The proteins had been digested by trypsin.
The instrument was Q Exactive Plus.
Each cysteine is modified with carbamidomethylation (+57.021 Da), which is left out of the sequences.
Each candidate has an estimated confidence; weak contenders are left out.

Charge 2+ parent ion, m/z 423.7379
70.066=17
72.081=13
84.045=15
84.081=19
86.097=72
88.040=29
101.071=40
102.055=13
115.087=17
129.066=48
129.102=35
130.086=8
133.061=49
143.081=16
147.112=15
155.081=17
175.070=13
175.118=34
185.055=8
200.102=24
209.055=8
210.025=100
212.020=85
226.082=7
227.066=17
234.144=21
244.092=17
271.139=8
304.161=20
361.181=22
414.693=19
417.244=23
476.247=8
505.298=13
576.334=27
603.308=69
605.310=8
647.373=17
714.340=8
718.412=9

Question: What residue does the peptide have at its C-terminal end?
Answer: Lysine, K.

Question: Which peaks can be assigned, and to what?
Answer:
147.112 y1 +K
234.144 y2 +S
505.298 y5 +TGI
576.334 y6 +A
647.373 y7 +A
718.412 y8 +A
129.066 b2 +GA
200.102 b3 +A
271.139 b4 +A
129.102 y1-H2O
130.086 y1-NH3
101.071 a2
84.081 immonium K-NH3
86.097 immonium L/I

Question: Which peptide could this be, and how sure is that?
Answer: GAAAATGISK
Probability correct: 0.99

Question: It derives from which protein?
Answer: PHD finger protein 20-like protein 1 (Phf20l1, Q8CCJ9), residues 521 to 530.

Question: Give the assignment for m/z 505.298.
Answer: m/z 505.298, ion y5, the last 5 residues (TGISK), charge 1+.